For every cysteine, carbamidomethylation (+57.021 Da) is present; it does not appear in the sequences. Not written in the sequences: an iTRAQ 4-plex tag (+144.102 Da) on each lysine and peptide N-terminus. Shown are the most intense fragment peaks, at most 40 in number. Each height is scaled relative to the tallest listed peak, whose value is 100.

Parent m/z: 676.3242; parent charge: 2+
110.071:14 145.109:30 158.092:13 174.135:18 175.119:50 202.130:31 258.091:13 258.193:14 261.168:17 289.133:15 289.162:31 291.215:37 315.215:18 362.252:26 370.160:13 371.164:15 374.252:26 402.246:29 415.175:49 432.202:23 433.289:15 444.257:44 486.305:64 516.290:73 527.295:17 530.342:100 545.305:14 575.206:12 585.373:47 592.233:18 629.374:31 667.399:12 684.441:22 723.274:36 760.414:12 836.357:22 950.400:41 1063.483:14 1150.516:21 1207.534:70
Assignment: GSLNIMCPCR
Chance of being right: 99%
PTMs: only the fixed ones | Formula: C51[13C]3H94N17[15N]O16S3 | Bonds covered: 8 of 9 | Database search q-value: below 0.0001 | Organism: Mus musculus | Stretches of unproven order: P8-C9
Peak assignments:
- b4+, 516.290
- y1+, 175.119
- y3-NH3+, 415.175
- y7+, 950.400
- y5+, 723.274
- b1+, 202.130
- b5+, 629.374
- b2+, 289.162
- intact tag, 145.109
- b3+, 402.246
- a3+, 374.252
- y3+, 432.202
- y6+, 836.357
- y9+, 1150.516
- a1+, 174.135
- y4+, 592.233
- a2+, 261.168
- y8+, 1063.483
- CP internal, 258.091
- y1-NH3+, 158.092
- y4-NH3+, 575.206
- b6+, 760.414

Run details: The sample derives from Mus musculus. Conditions of this sample: material: sperm; itraq mix: Cmtm4 knockout and wild type. Enzyme: trypsin. Acquisition instrument: Q Exactive.